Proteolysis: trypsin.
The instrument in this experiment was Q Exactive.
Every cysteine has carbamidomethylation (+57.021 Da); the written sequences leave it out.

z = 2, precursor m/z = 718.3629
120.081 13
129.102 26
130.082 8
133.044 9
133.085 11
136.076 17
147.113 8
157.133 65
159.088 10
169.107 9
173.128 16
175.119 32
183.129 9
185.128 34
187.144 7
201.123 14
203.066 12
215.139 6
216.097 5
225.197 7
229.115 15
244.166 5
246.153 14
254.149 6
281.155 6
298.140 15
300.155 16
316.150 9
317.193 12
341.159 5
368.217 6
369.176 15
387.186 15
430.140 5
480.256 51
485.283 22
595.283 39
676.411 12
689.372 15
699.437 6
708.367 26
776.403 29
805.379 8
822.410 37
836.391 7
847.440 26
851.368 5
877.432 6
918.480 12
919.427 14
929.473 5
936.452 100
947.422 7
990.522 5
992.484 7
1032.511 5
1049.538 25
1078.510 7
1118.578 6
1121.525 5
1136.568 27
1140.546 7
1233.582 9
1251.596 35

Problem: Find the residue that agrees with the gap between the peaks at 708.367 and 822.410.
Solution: Taking the difference yields 114.043, in agreement with asparagine (N), residue mass 114.043.

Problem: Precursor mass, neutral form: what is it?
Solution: It is 1434.711 Da, since (m/z − 1.00728) × 2 gives that value.

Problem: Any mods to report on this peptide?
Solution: Modifications to report: none.

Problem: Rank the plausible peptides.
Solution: ALDSLNNLDYAAR (confidence 99%)

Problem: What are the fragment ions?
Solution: y8 (936.452); a2 (157.133); y4 (480.256); y5 (595.283); y7 (822.410); y11 (1251.596); b2 (185.128); y1 (175.119); y10 (1136.568); y6 (708.367); y9 (1049.538); immonium Y (136.076); b3 (300.155); internal SL-CO (173.128); b4-H2O (369.176); internal LDS-H2O (298.140); b4 (387.186); y8-NH3 (919.427); y2 (246.153); internal SL (201.123); y3 (317.193); internal DS (203.066); y11-H2O (1233.582); internal LDS (316.150); y7-NH3 (805.379); y9-NH3 (1032.511)

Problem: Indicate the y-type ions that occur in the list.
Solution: y1, y2, y3, y4, y5, y6, y7, y8, y9, y10 and y11.

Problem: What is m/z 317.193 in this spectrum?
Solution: For m/z 317.193, the assignment is y3: the last 3 residues (AAR), charge 1+.